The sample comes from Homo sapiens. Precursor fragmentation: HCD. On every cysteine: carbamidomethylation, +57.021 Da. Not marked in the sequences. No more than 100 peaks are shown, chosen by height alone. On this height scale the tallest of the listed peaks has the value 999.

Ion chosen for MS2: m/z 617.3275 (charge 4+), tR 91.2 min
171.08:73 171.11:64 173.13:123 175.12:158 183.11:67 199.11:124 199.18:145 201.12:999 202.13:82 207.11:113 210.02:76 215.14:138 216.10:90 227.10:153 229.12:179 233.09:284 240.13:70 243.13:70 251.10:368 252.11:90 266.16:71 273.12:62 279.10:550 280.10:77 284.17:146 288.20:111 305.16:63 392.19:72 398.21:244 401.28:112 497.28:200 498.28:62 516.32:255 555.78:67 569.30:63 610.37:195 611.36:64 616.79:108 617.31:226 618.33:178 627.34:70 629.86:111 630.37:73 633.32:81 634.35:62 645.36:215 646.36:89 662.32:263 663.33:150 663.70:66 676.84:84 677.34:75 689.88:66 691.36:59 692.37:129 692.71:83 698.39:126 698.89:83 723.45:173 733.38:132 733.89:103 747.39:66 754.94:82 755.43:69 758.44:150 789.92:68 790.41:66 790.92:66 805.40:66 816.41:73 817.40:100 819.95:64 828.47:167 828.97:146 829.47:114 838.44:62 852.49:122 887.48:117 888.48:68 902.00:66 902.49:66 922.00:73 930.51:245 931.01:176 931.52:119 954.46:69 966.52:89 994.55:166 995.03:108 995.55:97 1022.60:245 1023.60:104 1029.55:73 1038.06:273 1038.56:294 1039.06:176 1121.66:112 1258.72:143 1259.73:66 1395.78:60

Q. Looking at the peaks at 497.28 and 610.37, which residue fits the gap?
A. For a gap of 113.09, the match is leucine or isoleucine (L/I), with residue mass 113.08.

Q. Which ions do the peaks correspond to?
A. {"284.17": "y2+", "398.21": "y3+", "497.28": "y4+", "610.37": "y5+", "723.45": "y6+", "852.49": "y7+", "1022.60": "y9+", "1121.66": "y10+", "1258.72": "y11+", "629.86": "y11++", "1395.78": "y12+", "698.39": "y12++", "754.94": "y13++", "828.47": "y14++", "902.00": "y15++", "930.51": "y16++", "994.55": "y18++", "1038.06": "y19++", "692.37": "y19+++", "279.10": "b2+", "392.19": "b3+", "266.16": "y2-H2O+", "689.88": "y12-NH3++", "819.95": "y14-NH3++", "922.00": "y16-NH3++", "1029.55": "y19-NH3++", "251.10": "a2+", "216.10": "int. SGA", "273.12": "int. SGAG", "252.11": "a2+ 13C", "280.10": "b2+ 13C", "498.28": "y4+ 13C", "611.36": "y5+ 13C", "630.37": "y11++ 13C", "692.71": "y19+++ 13C", "698.89": "y12++ 13C", "755.43": "y13++ 13C", "828.97": "y14++ 13C", "829.47": "y14++ 13C2", "931.01": "y16++ 13C", "931.52": "y16++ 13C2", "1023.60": "y9+ 13C", "1038.56": "y19++ 13C", "1039.06": "y19++ 13C2"}

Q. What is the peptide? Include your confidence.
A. YN(+0.98)ISGAGFFLHHVGLELLVNHK [0.99]

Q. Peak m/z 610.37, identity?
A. m/z 610.37 is due to y5+, that is, the last 5 residues (LVNHK), charge 1+.